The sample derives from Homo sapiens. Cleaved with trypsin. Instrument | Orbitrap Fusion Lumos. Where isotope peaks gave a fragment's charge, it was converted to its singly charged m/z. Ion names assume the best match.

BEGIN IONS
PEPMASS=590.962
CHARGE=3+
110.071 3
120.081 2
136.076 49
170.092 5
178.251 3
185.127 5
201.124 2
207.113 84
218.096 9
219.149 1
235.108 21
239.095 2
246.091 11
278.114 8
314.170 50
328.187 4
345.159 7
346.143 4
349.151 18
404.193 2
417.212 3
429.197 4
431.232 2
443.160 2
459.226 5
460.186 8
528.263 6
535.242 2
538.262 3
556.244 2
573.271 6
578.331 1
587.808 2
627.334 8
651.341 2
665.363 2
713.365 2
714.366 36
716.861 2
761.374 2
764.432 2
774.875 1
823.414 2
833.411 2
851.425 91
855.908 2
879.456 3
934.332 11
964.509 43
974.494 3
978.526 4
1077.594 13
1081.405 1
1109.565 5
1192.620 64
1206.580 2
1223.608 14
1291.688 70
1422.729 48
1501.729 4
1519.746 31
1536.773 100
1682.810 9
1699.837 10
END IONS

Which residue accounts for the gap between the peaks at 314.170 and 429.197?
That is a gap of 115.027, so it matches aspartate (D) (residue mass 115.027).

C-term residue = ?
The residue is arginine (R).

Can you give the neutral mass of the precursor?
1769.864 Da, calculated as (m/z − 1.00728) × 3.

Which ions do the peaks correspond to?
110.071 = immonium H, 136.076 = immonium Y, 185.127 = y1, 207.113 = a2, 218.096 = NM-CO internal, 235.108 = b2, 246.091 = NM internal, 278.114 = YN internal, 314.170 = y2, 328.187 = VDI internal, 345.159 = NMV internal, 346.143 = MVD internal, 349.151 = b3, 417.212 = y7-H2O++, 429.197 = y3, 459.226 = MVDI internal, 460.186 = NMVD internal, 528.263 = y4, 587.808 = y10-H2O++, 627.334 = y5, 714.366 = y6, 833.411 = y7-H2O, 851.425 = y7, 964.509 = y8, 1077.594 = y9, 1192.620 = y10, 1291.688 = y11, 1422.729 = y12, 1519.746 = y13-NH3, 1536.773 = y13, 1682.810 = y14-NH3, 1699.837 = y14

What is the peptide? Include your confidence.
- AYNMVDIIHSVVDER(+10), probability 0.99

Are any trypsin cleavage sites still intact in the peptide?
No missed sites.

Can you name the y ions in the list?
y1, y2, y3, y4, y5, y6, y7, y8, y9, y10, y11, y12, y13 and y14.

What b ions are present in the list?
b2 and b3.

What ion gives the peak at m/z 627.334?
m/z 627.334 is labelled y5, which refers to the last 5 residues (VVDER), charge 1+.